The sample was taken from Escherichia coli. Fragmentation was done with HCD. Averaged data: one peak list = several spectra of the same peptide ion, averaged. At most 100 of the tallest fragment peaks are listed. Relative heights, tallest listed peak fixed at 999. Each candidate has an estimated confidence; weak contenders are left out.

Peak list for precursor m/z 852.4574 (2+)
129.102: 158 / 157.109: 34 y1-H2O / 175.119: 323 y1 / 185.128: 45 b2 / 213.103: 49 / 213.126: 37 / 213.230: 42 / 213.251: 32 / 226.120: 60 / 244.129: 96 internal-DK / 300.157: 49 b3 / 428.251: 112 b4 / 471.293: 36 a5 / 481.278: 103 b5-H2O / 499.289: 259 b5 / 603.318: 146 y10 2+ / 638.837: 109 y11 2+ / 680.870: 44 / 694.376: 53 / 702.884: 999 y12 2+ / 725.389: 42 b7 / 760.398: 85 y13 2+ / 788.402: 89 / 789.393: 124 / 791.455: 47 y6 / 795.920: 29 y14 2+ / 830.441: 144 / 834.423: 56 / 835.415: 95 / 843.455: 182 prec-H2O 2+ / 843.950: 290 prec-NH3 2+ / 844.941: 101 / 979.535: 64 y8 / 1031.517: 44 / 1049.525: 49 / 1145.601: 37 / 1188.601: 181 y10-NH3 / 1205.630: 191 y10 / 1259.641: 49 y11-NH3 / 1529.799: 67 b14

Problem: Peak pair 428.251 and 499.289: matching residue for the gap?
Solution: Peak-to-peak difference 71.038; matches alanine (A), residue mass 71.037.

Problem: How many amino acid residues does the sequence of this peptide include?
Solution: Number of residues: 15.

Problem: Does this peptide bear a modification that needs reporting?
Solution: Nope.

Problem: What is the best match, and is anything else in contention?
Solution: LADKAPESTPTVYRR
Match probability: 99%

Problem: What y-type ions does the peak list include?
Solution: y1, y6, y8, y10, y11, y12, y13 and y14.

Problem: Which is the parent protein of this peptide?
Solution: Thymidine phosphorylase (deoA, P07650), residues 423 to 437.

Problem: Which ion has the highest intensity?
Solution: What appears at m/z 702.884 is y12 2+, namely the last 12 residues (KAPESTPTVYRR), charge 2+.